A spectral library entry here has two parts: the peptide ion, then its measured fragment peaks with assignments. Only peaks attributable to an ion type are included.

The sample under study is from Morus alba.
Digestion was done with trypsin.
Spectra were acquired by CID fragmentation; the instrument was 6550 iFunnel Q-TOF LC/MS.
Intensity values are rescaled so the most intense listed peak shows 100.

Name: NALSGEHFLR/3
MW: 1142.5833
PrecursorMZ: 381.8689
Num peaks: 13
86.10 95 imm. L/I
87.05 60 a1
158.09 36 a2
186.09 50 b2
286.67 28 y4^2+
288.20 15 y2
342.18 30 y5-18^2+
375.86 21 parent-18^3+
414.21 18 y7-18^2+
423.21 80 y7^2+
435.27 35 y3
479.76 100 y8^2+
506.26 20 y9-18^2+
Conf.: 98%

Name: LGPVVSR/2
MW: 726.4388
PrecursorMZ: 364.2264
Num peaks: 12
70.06 40 imm. P
86.10 46 imm. L/I
143.12 12 a2
262.15 17 y2
279.17 100 y5^2+
307.68 36 y6^2+
353.22 4 internal-GPVV
355.22 5 parent-18^2+
361.22 14 y3
460.29 8 y4
557.34 10 y5
614.37 15 y6
Conf.: 98%

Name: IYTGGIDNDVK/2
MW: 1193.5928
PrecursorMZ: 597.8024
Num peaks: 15
72.08 32 imm. V
86.10 29 imm. L/I
136.07 65 imm. Y
147.11 31 y1
229.15 81 y2-17
246.18 16 y2
249.16 42 a2
277.16 19 b2
435.22 20 b4
450.72 40 y9-18^2+
588.79 100 parent-18^2+
760.37 21 y7
817.40 25 y8
918.44 76 y9
1081.50 16 y10
Conf.: 95%